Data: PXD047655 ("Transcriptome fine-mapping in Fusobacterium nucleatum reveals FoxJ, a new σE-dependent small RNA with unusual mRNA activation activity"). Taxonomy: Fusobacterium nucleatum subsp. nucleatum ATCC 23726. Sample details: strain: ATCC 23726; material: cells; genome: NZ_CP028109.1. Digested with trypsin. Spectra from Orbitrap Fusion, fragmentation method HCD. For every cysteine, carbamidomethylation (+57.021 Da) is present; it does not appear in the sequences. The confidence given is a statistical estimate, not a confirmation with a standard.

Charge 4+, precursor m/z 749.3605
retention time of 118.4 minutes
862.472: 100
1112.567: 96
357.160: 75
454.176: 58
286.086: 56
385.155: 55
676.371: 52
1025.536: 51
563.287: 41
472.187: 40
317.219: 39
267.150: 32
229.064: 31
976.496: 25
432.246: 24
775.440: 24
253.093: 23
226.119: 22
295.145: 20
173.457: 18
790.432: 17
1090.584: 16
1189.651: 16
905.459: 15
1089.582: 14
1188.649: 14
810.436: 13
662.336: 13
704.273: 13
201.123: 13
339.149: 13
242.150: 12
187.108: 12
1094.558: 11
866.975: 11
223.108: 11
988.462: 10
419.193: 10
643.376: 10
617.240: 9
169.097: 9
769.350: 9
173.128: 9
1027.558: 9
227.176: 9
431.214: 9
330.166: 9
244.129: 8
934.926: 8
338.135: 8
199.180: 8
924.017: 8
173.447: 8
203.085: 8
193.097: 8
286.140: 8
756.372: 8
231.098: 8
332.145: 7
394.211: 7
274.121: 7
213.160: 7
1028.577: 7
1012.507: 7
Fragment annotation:
b2 +FF: 295.145
b3 +V: 394.211
y15-NH3++: 934.926
a2: 267.150
Best hit: FFVADTTDVIQEALDIHKYDEYSM[Oxidation]K, 0.60
Observed mass: 2993.413 Da